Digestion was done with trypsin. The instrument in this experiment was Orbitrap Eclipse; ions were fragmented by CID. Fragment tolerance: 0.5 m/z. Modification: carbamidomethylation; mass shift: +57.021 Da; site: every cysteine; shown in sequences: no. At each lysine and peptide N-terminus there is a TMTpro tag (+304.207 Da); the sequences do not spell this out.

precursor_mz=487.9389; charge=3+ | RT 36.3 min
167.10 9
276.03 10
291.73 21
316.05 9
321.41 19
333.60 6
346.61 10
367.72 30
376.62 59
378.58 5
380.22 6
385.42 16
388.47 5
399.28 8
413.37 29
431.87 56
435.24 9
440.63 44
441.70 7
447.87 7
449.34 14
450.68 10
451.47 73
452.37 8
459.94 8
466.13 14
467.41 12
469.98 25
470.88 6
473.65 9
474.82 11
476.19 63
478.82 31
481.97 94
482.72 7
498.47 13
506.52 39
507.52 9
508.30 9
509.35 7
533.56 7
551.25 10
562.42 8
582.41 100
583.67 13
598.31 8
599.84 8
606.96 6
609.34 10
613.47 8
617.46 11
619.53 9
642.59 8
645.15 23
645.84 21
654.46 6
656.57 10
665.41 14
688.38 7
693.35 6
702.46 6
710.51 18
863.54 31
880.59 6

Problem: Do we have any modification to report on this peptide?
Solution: Yes, namely oxidation on M2.

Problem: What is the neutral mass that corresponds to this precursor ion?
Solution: Mass (neutral) 1460.795 Da, computed as (m/z − 1.00728) × 3.

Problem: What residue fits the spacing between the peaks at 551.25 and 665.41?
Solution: Delta = 114.16; match: asparagine (N) (residue mass 114.04).

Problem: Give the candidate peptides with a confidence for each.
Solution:
1. VM(ox)NSQMK: confident, 98%

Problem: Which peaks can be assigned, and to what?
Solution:
y1 +K: 451.47
y2 +M: 582.41
y2++: 291.73
y3 +Q: 710.51
y4++ +S: 399.28
b2 +VM(ox): 551.25
b3 +N: 665.41
b4++ +S: 376.62
b5 +Q: 880.59
b5++: 440.63
b6++ +M: 506.52
y3-NH3: 693.35
b4-H2O++: 367.72
b5-H2O++: 431.87
precursor-H2O+++: 481.97
y1 iso1: 452.37

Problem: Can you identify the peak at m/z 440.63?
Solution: m/z 440.63 is labelled b5++, which refers to the first 5 residues (VMNSQ), charge 2+.

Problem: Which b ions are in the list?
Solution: b2, b3, b4, b5 and b6.

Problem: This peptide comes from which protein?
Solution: Charged multivesicular body protein 2b (CHMP2B, Q9UQN3), residues 91 to 97.